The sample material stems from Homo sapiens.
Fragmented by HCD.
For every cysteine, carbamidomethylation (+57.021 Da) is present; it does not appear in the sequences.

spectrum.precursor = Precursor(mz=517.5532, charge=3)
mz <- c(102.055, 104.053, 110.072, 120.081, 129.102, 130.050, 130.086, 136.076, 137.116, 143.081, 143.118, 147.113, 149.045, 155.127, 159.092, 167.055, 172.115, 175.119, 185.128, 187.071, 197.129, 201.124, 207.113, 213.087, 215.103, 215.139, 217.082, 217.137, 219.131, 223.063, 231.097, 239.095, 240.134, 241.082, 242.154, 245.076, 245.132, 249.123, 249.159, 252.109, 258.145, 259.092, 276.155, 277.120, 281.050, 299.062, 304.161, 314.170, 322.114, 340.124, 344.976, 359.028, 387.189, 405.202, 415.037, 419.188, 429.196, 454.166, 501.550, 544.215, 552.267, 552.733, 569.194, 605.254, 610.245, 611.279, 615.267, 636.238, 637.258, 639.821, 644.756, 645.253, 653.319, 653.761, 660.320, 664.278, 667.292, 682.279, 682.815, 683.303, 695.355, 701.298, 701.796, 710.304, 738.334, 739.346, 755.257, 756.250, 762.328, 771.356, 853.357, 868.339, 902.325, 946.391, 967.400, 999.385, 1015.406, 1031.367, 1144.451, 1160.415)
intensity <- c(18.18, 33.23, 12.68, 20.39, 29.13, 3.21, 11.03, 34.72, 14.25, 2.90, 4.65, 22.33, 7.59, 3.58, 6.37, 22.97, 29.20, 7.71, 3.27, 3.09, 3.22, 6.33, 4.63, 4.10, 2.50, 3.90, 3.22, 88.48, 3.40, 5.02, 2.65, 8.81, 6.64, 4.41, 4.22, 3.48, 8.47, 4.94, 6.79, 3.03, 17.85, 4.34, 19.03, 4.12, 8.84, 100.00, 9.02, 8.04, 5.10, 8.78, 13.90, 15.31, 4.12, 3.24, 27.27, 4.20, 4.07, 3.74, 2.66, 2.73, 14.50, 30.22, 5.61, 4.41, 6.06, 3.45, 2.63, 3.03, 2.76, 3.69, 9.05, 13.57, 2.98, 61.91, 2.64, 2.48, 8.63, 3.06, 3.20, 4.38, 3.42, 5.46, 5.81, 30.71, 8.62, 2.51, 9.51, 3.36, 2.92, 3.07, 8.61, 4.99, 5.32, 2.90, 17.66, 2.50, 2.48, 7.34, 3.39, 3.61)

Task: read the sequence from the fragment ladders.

Precursor (3+) at m/z 517.5532: neutral mass 1549.638 Da.

The y-ion series, read from the C-terminus, with a start of 19.018 (water plus a proton):
y1 147.113: +128.095 = K
y2 276.155: +129.042 = E
y3 405.202: +129.047 = E
y4 552.267: +147.065 = F
y5 667.292: +115.025 = D
y6 738.334: +71.042 = A
y7 853.357: +115.023 = D
y8 967.400: +114.043 = N
From: last y ion; to: whole peptide (MH+); difference: 583.25 = an unresolved gap

b series read N-terminus first; origin at a proton (1.007):
b2 245.132: +244.125 = a gap that may be F + P, or L/I + M (this step gives no order)
b? 999.385: +754.253 = an unresolved gap

From b 245.132, y 967.400 and the neutral mass: 339.12 = an unresolved gap

Reading, N- to C-terminus: [gap 244.125][gap 339.12]NDADFEEK (unresolved stretches are given as masses).

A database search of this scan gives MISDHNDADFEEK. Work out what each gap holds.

244.125 = MI (calculated 244.125)
339.12 = SDH (calculated 339.118)
The peptide's calculated mass is 1549.635 Da.

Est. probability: 0.99
Ion assignments:
m/z 217.137: a2
m/z 653.761: y11(2+)
m/z 104.053: imm M
m/z 710.304: y12(2+)
m/z 552.733: y9(2+)
m/z 129.102: y1-18
m/z 147.113: y1
m/z 120.081: imm F
m/z 276.155: y2
m/z 102.055: imm E
m/z 258.145: y2-18
m/z 967.400: y8
m/z 552.267: y4
m/z 645.253: y11-17(2+)
m/z 110.072: imm H
m/z 130.086: y1-17
m/z 644.756: y11-18(2+)
m/z 340.124: SDH internal
m/z 667.292: y5
m/z 738.334: y6
m/z 853.357: y7
m/z 245.132: b2
m/z 201.124: IS internal
m/z 610.245: y10(2+)
m/z 701.796: y12-17(2+)
m/z 701.298: y12-18(2+)
m/z 322.114: SDH-18 internal
m/z 249.123: FE-28 internal
m/z 241.082: EE-18 internal
m/z 259.092: EE internal
m/z 277.120: FE internal
m/z 387.189: y3-18
m/z 454.166: SDHN internal
m/z 405.202: y3
m/z 187.071: DA internal
m/z 252.109: HN internal
m/z 544.215: y9-17(2+)
m/z 231.097: EE-28 internal
m/z 999.385: b9